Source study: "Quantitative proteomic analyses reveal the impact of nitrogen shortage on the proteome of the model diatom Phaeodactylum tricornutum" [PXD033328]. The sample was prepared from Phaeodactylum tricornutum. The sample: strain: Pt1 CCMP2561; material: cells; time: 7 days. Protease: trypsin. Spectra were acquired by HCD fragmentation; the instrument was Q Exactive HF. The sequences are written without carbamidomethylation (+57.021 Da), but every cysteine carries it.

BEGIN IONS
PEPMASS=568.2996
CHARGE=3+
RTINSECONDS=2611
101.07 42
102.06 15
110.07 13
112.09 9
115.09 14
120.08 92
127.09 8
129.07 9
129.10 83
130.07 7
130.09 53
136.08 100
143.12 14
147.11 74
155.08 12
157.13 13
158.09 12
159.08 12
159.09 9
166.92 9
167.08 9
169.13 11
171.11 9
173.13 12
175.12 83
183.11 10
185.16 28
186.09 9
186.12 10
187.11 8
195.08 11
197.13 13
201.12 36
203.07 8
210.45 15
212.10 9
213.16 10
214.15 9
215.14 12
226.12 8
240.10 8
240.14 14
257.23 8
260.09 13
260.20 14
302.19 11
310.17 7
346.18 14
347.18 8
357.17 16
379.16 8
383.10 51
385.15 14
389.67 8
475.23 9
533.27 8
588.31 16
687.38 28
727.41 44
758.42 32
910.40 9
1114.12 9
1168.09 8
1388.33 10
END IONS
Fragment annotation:
mz,ion
136.08,imm. Y
175.12,y1
101.07,imm. Q
758.42,y7
687.38,y6
588.31,y5
102.06,imm. E
115.09,a2
346.18,y3
158.09,y1-NH3
475.23,y4
112.09,imm. R-NH3
533.27,b5
Call: AAQVYGQQVAVIEGNR (0.90)
Formula: C73H119N23O24; Precursor mass error: -1.7 ppm; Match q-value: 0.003; Source protein: Glutathione reductase (Gsr_1, B7G9Q1); Location: 25-40; Species: Phaeodactylum tricornutum; Order not shown by the fragments: A1-Y5, G6-V9, G14-N15